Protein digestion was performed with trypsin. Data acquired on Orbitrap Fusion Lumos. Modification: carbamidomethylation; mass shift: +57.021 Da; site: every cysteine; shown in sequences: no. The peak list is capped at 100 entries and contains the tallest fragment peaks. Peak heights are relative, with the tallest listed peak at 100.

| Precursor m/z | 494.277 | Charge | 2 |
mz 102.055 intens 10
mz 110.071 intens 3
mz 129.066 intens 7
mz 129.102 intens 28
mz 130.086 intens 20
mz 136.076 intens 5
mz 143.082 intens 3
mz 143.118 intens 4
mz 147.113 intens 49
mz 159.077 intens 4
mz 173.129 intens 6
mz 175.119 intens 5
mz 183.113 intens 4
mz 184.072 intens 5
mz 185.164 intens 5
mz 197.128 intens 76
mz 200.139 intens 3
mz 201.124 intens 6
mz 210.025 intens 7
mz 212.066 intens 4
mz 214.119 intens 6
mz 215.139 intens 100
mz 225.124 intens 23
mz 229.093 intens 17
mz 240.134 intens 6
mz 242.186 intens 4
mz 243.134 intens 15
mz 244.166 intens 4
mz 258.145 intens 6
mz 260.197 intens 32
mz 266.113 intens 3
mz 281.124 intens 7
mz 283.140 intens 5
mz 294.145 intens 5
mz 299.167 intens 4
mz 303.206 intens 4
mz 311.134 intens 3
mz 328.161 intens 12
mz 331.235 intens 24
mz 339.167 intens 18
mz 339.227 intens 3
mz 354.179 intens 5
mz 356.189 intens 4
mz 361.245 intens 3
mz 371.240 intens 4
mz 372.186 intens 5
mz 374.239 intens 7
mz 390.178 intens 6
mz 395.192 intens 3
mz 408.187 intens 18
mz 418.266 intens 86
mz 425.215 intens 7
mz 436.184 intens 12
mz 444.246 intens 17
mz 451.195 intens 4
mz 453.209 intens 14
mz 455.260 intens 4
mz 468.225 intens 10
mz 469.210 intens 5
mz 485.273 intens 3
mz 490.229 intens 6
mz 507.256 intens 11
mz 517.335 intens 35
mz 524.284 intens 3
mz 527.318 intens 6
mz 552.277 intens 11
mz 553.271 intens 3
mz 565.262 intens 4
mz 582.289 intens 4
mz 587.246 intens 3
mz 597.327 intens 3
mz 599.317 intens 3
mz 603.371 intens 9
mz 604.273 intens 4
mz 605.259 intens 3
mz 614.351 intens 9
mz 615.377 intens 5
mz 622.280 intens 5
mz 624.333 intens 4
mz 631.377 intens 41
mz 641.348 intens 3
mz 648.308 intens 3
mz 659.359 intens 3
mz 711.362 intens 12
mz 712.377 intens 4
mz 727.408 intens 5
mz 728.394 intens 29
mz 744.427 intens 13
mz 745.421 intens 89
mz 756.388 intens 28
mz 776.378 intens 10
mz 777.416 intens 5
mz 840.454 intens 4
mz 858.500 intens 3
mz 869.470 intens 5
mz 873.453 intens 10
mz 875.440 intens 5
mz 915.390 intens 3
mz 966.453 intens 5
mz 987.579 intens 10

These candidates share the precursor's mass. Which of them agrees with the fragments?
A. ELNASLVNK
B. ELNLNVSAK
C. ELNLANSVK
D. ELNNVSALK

D, peptide ELNNVSALK.

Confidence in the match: confident
Explained peaks: a1+ at 102.055, y1-H2O+ at 129.102, y1-NH3+ at 130.086, y1+ at 147.113, int(SA) at 159.077, y4-NH3++ at 201.124, int(NV) at 214.119, a2+ at 215.139, b2-H2O+ at 225.124, int(NN) at 229.093, int(VSA-H2O) at 240.134, y2-H2O+ at 242.186, b2+ at 243.134, int(VSA) at 258.145, y2+ at 260.197, int(NNV) at 328.161, y3+ at 331.235, b3-H2O+ at 339.167, int(NVSA) at 372.186, y4+ at 418.266, b4-H2O+ at 453.209, precursor-H2O++ at 485.273, y5+ at 517.335, b5-H2O+ at 552.277, y6-NH3+ at 614.351, y6+ at 631.377, y7-H2O+ at 727.408, y7-NH3+ at 728.394, y7+ at 745.421, y8+ at 858.500